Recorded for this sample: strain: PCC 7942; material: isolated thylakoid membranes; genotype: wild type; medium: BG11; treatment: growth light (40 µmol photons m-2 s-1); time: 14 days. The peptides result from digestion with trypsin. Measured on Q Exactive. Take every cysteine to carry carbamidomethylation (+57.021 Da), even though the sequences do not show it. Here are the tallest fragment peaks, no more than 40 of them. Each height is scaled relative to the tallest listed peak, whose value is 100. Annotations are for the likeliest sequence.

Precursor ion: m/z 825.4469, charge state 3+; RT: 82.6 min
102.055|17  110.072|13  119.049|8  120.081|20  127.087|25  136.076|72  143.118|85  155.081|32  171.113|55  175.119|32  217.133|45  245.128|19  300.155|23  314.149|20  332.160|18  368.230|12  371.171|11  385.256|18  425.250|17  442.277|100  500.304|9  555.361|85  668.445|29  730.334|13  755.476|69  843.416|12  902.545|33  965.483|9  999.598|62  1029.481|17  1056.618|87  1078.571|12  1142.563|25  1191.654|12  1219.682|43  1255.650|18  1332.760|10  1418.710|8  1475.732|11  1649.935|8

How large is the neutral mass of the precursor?
2473.319 Da [(m/z − 1.00728) × 3].

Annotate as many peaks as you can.
175.119 y1 +R | 385.256 y3 +PL | 442.277 y4 +G | 555.361 y5 +L | 668.445 y6 +I | 755.476 y7 +S | 902.545 y8 +F | 999.598 y9 +P | 500.304 y9^2 | 1056.618 y10 +G | 1219.682 y11 +Y | 1332.760 y12 +L | 1649.935 y15 +GFL | 171.113 b2 +GL | 300.155 b3 +E | 1029.481 b10 | 1142.563 b11 +L | 1255.650 b12 +L | 1418.710 b13 +Y | 1475.732 b14 +G | 368.230 y3-NH3 | 425.250 y4-NH3 | 965.483 b10-CH4SO | 1078.571 b11-CH4SO | 1191.654 b12-CH4SO | 143.118 a2 | 127.087 internal-GP-CO | 155.081 internal-GP | 217.133 internal-PF-CO | 245.128 internal-PF | 314.149 internal-PFS-H2O | 332.160 internal-PFS | 102.055 imm. E | 110.072 imm. H | 120.081 imm. F | 136.076 imm. Y

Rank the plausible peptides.
GLEIGM(ox)AHGFLLYGPFSILGPLR (0.98)

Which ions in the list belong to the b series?
b2, b3, b10, b11, b12, b13 and b14.

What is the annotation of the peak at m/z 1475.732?
At m/z 1475.732 the ion is b14, which denotes the first 14 residues (GLEIGMAHGFLLYG), charge 1+.

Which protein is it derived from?
Photosystem I reaction center subunit XI (psaL, P95822), residues 47 to 69.

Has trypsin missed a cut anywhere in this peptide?
None present.